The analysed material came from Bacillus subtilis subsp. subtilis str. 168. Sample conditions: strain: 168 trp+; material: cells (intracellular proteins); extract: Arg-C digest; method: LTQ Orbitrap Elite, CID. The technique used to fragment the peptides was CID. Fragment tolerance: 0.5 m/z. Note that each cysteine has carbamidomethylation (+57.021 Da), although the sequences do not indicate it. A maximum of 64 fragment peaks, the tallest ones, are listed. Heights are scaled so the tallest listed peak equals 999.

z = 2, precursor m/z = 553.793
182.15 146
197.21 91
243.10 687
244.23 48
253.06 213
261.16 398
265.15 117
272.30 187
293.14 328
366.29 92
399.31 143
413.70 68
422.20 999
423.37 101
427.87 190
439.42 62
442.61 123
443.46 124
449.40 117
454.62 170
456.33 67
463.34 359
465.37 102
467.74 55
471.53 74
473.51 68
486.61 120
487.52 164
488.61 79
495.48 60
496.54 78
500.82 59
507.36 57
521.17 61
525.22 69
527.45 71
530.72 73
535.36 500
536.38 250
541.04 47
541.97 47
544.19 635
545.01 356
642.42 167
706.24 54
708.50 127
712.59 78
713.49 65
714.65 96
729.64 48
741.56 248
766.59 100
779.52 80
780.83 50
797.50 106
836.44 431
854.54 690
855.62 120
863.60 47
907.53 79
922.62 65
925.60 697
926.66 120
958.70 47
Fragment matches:
- y1, 182.15
- y2, 253.06
- y3, 366.29
- b4, 399.31
- b9^2+, 427.87
- b5-NH3, 439.42
- b5, 456.33
- b10^2+, 463.34
- y4, 465.37
- b6-H2O, 495.48
- b7, 642.42
- y7, 708.50
- b8, 741.56
- y8, 779.52
- b9-H2O, 836.44
- b9, 854.54
- b9 isotope, 855.62
- b10, 925.60
- b10 isotope, 926.66
Interpretation: AKQAGGEVLAY 99%
Modifications: none | Chemical formula: C49H79N13O16 | Monoisotopic mass: 1105.5768 Da | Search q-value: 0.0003 | Source protein: Small ribosomal subunit protein uS8 (rpsH, P12879) | Residues: 120-130 | Protein's organism: Bacillus subtilis | Specificity: one end was not made by the enzyme | Order taken from the database: A1-Q3, G6-E7